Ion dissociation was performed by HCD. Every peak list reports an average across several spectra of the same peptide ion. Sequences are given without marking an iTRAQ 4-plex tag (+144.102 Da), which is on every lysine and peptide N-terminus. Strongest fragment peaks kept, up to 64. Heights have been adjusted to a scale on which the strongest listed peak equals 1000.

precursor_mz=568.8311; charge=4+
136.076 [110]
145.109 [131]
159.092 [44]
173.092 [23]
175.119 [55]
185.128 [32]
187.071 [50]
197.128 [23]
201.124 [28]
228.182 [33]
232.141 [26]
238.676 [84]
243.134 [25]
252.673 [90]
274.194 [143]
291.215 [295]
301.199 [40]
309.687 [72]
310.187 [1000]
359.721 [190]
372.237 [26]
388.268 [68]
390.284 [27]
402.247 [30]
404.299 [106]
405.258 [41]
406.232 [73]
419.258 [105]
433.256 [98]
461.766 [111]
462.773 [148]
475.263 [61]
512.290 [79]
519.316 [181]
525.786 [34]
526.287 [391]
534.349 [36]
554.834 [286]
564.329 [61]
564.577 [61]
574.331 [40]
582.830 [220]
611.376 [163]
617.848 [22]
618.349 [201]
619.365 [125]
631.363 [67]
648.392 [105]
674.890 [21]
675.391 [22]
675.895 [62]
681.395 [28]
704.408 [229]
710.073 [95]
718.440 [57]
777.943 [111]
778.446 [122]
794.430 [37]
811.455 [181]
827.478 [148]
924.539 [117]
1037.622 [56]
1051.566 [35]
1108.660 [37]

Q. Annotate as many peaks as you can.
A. y1 +R 175.119 | y3 +SK 534.349 | y4 +N 648.392 | y5 +Y 811.455 | y5^2 406.232 | y6 +L 924.539 | y6^2 462.773 | y7 +L 1037.622 | y7^2 519.316 | y8 +A 1108.660 | y8^2 554.834 | y9^2 +L 611.376 | y10^2 +E 675.895 | y11^2 +G 704.408 | y12^2 +F 777.943 | y13^2 +V 827.478 | b1 +S 232.141 | b2^2 +K 252.673 | b3 +D 619.365 | b3^2 310.187 | b4 +V 718.440 | b4^2 359.721 | b5^2 +F 433.256 | b6^2 +G 461.766 | b7 +E 1051.566 | b7^2 526.287 | b8^2 +L 582.830 | b9^2 +A 618.349 | b10^2 +L 674.890 | y4-17 631.363 | y5-17 794.430 | parent-18^4 564.329 | parent-17^4 564.577 | int(LA) 185.128 | int(GE) 187.071 | int(EL) 243.134 | imm. Y 136.076 | cleaved tag 145.109 | b10^2+i 675.391 | y12^2+i 778.446

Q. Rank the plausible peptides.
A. SKDVFGELALLYNSKR
Estimated probability: 0.99